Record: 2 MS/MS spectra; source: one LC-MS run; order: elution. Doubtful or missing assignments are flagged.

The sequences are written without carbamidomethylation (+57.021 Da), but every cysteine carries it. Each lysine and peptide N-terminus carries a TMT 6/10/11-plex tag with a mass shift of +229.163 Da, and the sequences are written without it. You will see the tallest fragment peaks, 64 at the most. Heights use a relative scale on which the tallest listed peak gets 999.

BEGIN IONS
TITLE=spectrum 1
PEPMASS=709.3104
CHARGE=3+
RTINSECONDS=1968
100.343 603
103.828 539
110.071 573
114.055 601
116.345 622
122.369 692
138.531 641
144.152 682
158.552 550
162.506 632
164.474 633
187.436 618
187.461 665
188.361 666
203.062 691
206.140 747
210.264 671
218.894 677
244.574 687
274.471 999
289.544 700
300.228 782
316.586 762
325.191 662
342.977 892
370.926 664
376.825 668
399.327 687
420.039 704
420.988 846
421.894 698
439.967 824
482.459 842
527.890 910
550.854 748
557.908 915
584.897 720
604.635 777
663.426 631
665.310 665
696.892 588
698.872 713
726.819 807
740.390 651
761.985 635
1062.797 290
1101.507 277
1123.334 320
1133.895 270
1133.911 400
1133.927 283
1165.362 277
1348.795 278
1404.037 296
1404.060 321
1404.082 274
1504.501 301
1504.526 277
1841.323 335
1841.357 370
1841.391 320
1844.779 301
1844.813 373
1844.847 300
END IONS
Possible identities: not identified

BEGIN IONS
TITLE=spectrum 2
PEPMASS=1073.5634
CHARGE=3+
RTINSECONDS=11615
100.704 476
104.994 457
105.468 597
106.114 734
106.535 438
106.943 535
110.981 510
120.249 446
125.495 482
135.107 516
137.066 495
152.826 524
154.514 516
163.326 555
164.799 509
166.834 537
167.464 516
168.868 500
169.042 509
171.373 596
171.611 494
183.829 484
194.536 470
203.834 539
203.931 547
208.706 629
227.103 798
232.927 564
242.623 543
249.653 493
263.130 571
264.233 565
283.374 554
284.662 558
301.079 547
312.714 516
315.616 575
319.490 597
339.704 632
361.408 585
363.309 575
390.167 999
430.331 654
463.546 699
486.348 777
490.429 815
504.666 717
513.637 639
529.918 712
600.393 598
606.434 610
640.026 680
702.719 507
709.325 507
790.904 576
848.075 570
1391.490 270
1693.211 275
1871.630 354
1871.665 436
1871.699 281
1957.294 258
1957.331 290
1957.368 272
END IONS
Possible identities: unknown

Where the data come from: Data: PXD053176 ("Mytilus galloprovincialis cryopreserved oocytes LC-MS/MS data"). The sample is from Mytilus galloprovincialis. Sample details: material: oocytes; multiplexed conditions: seawater control, DMSO 1.5 M, ethylene glycol 1.5 M, each cryoprotectant with flash freezing or monitored slow freezing; fraction: 5. The digesting enzyme was trypsin. The experiment used LTQ Orbitrap Elite as its mass spectrometer.